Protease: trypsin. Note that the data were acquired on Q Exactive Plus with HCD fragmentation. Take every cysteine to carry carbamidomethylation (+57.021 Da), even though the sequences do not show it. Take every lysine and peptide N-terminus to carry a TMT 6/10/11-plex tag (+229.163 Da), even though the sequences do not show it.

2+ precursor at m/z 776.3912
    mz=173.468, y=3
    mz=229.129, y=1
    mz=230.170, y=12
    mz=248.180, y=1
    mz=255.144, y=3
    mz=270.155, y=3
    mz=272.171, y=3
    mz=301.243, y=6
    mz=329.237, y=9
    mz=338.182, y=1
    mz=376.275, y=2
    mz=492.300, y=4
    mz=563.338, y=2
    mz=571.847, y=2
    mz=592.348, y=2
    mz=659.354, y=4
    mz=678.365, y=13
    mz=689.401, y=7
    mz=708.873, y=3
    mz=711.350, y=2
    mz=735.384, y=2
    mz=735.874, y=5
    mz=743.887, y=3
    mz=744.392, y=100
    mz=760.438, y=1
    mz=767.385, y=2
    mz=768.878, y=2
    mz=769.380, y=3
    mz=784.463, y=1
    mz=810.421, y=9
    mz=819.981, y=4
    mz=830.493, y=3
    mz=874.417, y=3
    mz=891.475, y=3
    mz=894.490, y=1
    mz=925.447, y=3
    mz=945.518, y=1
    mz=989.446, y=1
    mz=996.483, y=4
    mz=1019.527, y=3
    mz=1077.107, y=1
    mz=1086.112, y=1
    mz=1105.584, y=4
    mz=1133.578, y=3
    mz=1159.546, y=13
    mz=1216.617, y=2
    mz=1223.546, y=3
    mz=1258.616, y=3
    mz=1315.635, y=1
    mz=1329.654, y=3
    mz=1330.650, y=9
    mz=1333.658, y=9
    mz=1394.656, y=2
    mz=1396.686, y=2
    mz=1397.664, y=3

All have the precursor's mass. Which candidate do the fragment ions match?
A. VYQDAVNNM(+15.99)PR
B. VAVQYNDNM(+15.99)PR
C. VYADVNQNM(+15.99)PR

VYADVNQNM(+15.99)PR, option C. Counting the matched b and y ions gives 7 for A, 5 for B and 11 for C.

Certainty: firm
Annotated peaks: y2 = 272.171, y7 = 874.417, y8 = 989.446, y10 = 1223.546, b1 = 329.237, b2 = 492.300, b3 = 563.338, b4 = 678.365, b6 = 891.475, b7 = 1019.527, b8 = 1133.578, y2-NH3 = 255.144, y6-CH4SO = 711.350, y7-CH4SO = 810.421, y8-CH4SO = 925.447, y9-CH4SO = 996.483, y10-CH4SO = 1159.546, b9-CH4SO = 1216.617, a1 = 301.243, a8 = 1105.584, parent-CH4SO^2 = 744.392, parent-H2O^2 = 767.385, cleaved tag = 230.170